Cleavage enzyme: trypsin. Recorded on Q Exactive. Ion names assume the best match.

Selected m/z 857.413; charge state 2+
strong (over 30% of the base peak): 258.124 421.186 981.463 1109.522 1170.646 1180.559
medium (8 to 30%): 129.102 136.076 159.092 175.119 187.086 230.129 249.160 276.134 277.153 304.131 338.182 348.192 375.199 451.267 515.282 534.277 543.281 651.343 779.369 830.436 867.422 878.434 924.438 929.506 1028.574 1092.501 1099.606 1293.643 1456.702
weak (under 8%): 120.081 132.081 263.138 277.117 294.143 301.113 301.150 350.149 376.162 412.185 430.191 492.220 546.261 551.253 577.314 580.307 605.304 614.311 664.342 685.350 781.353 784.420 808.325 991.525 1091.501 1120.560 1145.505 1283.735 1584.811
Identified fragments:
258.124: b2
981.463: y9
1180.559: y11
421.186: b3
1109.522: y10
1293.643: y12
136.076: immonium Y
175.119: y1
924.438: y8
230.129: a2
1092.501: y10-NH3
249.160: internal-YL-CO
1456.702: y13
277.153: internal-YL
651.343: y5
451.267: y3
348.192: internal-YLA
534.277: b4
159.092: immonium W
338.182: y2
867.422: y7
350.149: internal-WY
1091.501: y10-H2O
577.314: a5
605.304: b5
580.307: y4
546.261: y10-H2O++
Assignment: AWYLAQGGSEAELYR (firm)
Theoretical neutral mass: 1712.8158 Da
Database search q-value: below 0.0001
Observed mass: 1712.811 Da
Stretches of unproven order: A1-W2, S9-E10